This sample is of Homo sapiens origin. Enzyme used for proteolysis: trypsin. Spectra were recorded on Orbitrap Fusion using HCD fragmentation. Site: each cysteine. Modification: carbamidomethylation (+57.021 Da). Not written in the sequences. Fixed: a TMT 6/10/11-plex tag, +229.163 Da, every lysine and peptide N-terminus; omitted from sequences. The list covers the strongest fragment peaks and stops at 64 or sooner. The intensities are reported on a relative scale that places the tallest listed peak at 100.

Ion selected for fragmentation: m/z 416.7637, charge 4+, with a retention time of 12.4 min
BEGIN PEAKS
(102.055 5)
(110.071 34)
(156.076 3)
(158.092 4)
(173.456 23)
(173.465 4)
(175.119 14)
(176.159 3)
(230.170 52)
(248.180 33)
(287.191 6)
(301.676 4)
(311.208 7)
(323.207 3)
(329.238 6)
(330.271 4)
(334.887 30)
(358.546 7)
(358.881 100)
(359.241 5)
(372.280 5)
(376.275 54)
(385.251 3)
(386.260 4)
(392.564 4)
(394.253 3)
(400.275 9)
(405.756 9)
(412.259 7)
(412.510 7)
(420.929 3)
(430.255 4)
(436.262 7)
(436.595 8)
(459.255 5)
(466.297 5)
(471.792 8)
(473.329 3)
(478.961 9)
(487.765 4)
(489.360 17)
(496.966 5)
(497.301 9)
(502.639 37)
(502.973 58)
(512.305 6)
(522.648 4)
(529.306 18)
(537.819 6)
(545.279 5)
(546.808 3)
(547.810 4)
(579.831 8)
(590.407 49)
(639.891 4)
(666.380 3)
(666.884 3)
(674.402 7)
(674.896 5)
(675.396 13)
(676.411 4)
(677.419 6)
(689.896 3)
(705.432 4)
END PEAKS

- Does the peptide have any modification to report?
  None to report.

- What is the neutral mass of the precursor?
  1663.026 Da, which is the difference m/z − 1.00728 multiplied by 4.

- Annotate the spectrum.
  102.055 is Imm-E, 230.170 is tag ion, 287.191 is y3-NH3^2, 301.676 is b3^2, 358.881 is b5^3, 376.275 is y1, 392.564 is b6^3, 412.259 is prec-H2O^4, 412.510 is prec-NH3^4, 430.255 is b7^3, 471.792 is b4-NH3^2, 489.360 is y2, 529.306 is b5-NH3^2, 537.819 is b5^2, 579.831 is b6-NH3^2, 590.407 is y3, 639.891 is y7^2, 705.432 is y4

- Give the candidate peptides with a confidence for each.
  #1 RSEKDTLK 99%

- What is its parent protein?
  ATP-binding cassette sub-family F member 3 (ABCF3, Q9NUQ8), residues 137 to 144.

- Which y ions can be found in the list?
  y1, y2, y3, y4 and y7.